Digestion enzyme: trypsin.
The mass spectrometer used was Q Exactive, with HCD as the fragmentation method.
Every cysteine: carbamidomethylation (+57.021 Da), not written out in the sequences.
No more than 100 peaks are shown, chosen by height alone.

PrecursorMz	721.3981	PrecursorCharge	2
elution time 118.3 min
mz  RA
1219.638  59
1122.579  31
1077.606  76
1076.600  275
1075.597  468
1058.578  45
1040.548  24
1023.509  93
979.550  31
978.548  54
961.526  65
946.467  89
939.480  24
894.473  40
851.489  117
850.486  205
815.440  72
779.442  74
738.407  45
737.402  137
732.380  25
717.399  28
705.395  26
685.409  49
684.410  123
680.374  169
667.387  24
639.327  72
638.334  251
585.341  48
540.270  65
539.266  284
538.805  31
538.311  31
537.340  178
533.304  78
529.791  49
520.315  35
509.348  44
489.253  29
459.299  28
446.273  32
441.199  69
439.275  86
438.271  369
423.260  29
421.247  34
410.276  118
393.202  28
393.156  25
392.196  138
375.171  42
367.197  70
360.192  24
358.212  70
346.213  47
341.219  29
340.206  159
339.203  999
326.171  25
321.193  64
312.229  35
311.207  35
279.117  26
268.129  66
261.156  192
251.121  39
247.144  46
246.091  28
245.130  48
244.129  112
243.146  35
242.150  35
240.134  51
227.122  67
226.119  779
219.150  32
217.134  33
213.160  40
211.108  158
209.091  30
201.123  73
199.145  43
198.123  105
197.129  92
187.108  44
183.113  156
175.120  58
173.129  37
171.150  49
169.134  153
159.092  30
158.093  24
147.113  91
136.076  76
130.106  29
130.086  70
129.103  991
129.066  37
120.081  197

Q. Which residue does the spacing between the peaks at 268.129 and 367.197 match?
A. The two peaks differ by 99.068; this matches valine (V), residue mass 99.068.

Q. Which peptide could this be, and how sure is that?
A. [Gln->pyro-Glu]-QVGVPQLVVFMNK
How sure: 0.99
Not ruled out: none in contention

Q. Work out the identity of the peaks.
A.
339.203,a4
129.103,y1-H2O
1075.597,y9
438.271,internal VPQL
539.266,y4
1076.600,y9+i
638.334,y5
850.486,y7
120.081,imm. F
261.156,y2
537.340,internal PQLVV
340.206,a4+i
211.108,b2
183.113,a2
392.196,y3
737.402,y6
684.410,internal PQLVVF
851.489,y7+i
244.129,y2-NH3
147.113,y1
439.275,internal VPQL+i
1077.606,y9+2i
130.086,y1-NH3
367.197,b4
268.129,b3
961.526,y8-NH3
540.270,y4+i
978.548,y8
240.134,a3
685.409,internal PQLVVF+i
529.791,y9-NH3²⁺
346.213,internal VVF
738.407,y6+i
1058.578,y9-NH3
375.171,y3-NH3
312.229,internal LVV
243.146,y2-H2O
979.550,y8+i
341.219,internal QLV
130.106,y1-H2O+i
459.299,internal LVVF
393.202,y3+i
705.395,b7
393.156,internal FMN